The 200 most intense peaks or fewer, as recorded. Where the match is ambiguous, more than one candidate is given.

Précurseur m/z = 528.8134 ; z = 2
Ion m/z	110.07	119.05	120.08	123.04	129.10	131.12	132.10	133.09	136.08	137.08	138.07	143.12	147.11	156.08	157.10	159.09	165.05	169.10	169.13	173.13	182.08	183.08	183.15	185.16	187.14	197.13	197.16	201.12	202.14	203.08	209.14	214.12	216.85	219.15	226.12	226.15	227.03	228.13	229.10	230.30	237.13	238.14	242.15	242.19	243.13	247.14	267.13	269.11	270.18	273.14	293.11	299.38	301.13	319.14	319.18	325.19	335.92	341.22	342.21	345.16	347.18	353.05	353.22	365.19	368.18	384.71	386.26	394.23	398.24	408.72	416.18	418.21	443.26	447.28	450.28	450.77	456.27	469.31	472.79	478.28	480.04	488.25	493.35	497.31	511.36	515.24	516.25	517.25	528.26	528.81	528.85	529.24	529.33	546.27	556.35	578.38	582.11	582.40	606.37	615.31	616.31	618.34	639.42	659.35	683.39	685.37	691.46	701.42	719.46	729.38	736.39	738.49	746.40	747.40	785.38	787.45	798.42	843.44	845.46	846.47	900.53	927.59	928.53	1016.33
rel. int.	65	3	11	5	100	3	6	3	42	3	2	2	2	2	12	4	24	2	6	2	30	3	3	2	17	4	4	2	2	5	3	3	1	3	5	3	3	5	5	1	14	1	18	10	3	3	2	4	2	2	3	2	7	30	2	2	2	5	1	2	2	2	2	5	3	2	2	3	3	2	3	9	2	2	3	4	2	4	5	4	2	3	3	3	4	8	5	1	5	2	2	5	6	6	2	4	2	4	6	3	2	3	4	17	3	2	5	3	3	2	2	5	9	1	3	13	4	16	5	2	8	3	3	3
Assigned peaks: 182.08: y1 +Y; 319.14: y2 +H; 418.21: y3 +V; 546.27: y4 +Q; 659.35: y5 +I; 787.45: y6 +K; 394.23: y6 2+; 900.53: y7 +L; 450.77: y7 2+; 157.10: b2 +GV; 270.18: b3 +L; 511.36: b5 +KI; 639.42: b6 +Q; 738.49: b7 +V; 301.13: y2-H2O; 528.26: y4-H2O; 493.35: b5-H2O; 129.10: a2; 242.19: a3; 528.81: precursor 2+; 209.14: int VH-CO; 228.13: int QV; 237.13: int VH; 242.15: int IQ; 341.22: int IQV; 365.19: int QVH; 469.31: int KIQV; 478.28: int IQVH; 110.07: imm. H; 136.08: imm. Y; 137.08: imm. Y iso1; 183.08: y1 iso1; 238.14: int VH iso1
Peptide matches:
1) GVLKIQVHY [confident, 99%]
Molecular formula: C50H81N13O12
Calculated mass: 1055.6128 Da
Share of listed intensity explained: 57%
Protein: F-actin-capping protein subunit alpha-1 (CAPZA1, P52907)
Protein positions: 190-198
Observed mass: 1055.612 Da
Order not shown by the fragments: G1-V2
Probably mixed in: KPMVNLDKL, charge 2, m/z 529.31; its peaks: 132.10: y1; 226.15: b2; 456.27: b4; 683.39: b6; 701.42: y6; 798.42: b7

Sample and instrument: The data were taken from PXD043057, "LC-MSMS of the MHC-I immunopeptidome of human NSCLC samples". Organism of origin: Homo sapiens. Sample conditions: material: lung tumor tissue; clinical group: non-small cell lung carcinoma; extract: MHC class I immunoprecipitation (W6/32), eluted peptides. No protease was added before measurement. The instrument in this experiment was orbitrap.